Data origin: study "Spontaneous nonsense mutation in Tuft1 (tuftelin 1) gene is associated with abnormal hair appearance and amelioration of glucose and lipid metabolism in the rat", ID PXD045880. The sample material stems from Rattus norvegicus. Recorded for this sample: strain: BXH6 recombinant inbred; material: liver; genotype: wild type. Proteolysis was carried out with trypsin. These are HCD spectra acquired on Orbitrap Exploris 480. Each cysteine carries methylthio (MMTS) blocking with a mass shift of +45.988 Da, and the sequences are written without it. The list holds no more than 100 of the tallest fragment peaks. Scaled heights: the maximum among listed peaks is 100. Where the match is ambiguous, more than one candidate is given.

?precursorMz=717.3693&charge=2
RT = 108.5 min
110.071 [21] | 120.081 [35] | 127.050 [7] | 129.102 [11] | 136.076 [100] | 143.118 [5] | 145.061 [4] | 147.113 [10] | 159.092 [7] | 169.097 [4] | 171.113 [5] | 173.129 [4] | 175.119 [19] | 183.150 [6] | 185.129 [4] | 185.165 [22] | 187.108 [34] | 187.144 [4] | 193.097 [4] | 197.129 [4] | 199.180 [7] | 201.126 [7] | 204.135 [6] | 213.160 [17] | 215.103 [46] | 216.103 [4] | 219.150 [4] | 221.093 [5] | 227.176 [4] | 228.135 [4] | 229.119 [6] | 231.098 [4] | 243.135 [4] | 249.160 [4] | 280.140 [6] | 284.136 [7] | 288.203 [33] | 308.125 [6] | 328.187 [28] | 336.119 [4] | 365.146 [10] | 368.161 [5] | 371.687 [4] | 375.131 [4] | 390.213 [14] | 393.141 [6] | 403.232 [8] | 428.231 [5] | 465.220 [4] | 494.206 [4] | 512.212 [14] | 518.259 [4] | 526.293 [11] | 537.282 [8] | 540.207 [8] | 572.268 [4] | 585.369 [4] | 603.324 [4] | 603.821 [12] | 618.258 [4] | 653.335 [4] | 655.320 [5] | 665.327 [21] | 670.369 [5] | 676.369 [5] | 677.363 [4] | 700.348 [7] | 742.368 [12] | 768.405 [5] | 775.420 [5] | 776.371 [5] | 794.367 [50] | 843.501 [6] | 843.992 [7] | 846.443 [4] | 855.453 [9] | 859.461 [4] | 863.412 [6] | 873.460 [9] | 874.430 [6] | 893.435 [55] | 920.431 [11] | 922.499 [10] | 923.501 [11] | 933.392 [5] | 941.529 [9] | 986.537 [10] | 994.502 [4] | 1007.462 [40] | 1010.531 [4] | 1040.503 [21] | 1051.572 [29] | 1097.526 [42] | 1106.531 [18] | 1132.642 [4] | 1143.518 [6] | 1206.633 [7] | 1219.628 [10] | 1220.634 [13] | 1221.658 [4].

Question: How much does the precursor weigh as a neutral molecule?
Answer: Applying (m/z − 1.00728) × 2 yields 1432.724 Da.

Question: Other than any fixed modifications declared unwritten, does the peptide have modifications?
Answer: No.

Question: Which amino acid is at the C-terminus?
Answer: K = lysine.

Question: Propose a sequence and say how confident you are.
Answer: DVLVSGYYFWGK (confidence 90%)

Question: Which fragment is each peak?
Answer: 120.08 immonium F; 129.10 y1-H2O; 136.08 immonium Y; 147.11 y1; 159.09 immonium W; 187.11 a2; 204.14 y2; 215.10 b2; 308.13 internal-SGY; 328.19 b3; 390.21 y3; 537.28 y4; 700.35 y5; 863.41 y6; 920.43 y7; 1007.46 y8; 1106.53 y9
Probably mixed in: AAHANPPTLLLPVIHMLEGR/3 at m/z 717.40, with 175.12 y1; 280.14 b3; 465.22 b5; 742.37 y6; 855.45 y7; 873.46 b9; 986.54 b10; 1051.57 y9